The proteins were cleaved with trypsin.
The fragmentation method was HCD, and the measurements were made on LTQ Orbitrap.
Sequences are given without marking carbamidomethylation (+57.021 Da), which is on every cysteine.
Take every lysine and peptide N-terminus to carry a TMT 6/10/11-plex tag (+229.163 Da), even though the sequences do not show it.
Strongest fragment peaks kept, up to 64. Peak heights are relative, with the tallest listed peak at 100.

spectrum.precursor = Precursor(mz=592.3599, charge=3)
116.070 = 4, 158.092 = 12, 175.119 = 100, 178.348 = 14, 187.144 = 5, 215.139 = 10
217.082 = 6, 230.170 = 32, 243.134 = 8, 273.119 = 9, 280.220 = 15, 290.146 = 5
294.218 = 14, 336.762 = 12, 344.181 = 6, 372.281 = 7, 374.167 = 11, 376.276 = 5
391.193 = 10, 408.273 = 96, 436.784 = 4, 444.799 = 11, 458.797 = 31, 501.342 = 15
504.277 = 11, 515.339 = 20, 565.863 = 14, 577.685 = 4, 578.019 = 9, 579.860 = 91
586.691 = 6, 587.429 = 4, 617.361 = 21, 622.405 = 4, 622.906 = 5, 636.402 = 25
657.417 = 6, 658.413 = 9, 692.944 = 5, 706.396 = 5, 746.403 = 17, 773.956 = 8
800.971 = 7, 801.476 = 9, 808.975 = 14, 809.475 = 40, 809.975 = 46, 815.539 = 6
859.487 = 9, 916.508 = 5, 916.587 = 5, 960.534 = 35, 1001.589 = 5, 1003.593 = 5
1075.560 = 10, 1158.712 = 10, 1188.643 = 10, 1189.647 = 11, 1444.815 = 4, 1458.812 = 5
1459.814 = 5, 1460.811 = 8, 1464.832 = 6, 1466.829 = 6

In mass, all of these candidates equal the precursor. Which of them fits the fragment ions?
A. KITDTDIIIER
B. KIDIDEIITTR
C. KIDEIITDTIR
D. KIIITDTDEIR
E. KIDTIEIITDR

E fits best. Matched b and y ions by option: 9 for A, 9 for B, 11 for C, 7 for D and 21 for E.

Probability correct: 0.99
Labelled peaks: y(1) = 175.12, b(3)^2 = 408.27, b(6)^2 = 579.86, y(8) = 960.53, tag ion = 230.17, b(4)^2 = 458.80, b(7)^2 = 636.40, y(5) = 617.36, b(5)^2 = 515.34, y(6) = 746.40, b(1)^2 = 294.22, y(1)-NH3 = 158.09, y(10)+i = 1189.65, y(4) = 504.28, y(3)-NH3 = 374.17, TI internal = 215.14, b(6) = 1158.71, y(9) = 1075.56, y(3) = 391.19, y(10) = 1188.64, y(2)-NH3 = 273.12, y(7) = 859.49, IE internal = 243.13, b(3) = 815.54, TIE internal = 344.18, DT internal = 217.08, y(2) = 290.15, TI-CO internal = 187.14, b(4) = 916.59, b(8)^2 = 692.94, b(1) = 587.43